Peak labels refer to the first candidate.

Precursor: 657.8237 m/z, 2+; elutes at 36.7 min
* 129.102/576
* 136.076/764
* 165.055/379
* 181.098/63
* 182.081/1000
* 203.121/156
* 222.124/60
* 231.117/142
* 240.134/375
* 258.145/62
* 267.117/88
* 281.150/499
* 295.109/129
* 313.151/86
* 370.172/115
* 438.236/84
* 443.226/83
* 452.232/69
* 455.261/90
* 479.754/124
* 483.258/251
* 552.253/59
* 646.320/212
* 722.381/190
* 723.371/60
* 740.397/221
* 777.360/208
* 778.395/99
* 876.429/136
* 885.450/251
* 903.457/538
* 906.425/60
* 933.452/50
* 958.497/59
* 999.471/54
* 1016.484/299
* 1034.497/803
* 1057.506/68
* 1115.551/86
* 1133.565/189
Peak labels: y1 (182.081); y2 (281.150); y9 (1057.506); b2 (258.145); b7 (740.397); b8 (903.457); b8^2 (452.232); b9 (1034.497); b10 (1133.565); b2-H2O (240.134); b7-H2O (722.381); b7-NH3 (723.371); b8-H2O (885.450); b8-H2O^2 (443.226); b9-H2O (1016.484); b10-H2O (1115.551); internal-MV-CO (203.121); internal-MV (231.117); internal-YM-CO (267.117); internal-YM (295.109); internal-PSQ (313.151); internal-PSQG (370.172); internal-PSQGI (483.258); internal-PSQGIY (646.320); Imm-Y (136.076)
Proposed peptide: EKPSQGIYMVY, confident, 99%
PTMs: none
Calculated mass: 1313.6326 Da
Bond coverage: 5 of 10
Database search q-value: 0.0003
From protein: PHD finger protein 6 (PHF6, Q8IWS0)
Species: Homo sapiens
Precursor neutral mass: 1313.633 Da
Residues the ladder does not order: E1-K2, P3-I7

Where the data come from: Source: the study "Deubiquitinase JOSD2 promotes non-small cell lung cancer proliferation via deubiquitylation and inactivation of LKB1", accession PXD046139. The sample was taken from Homo sapiens. Experimental condition: material: cell lysate affinity pull-down. The protease here was trypsin. Recorded with HCD fragmentation (instrument: Q Exactive Plus).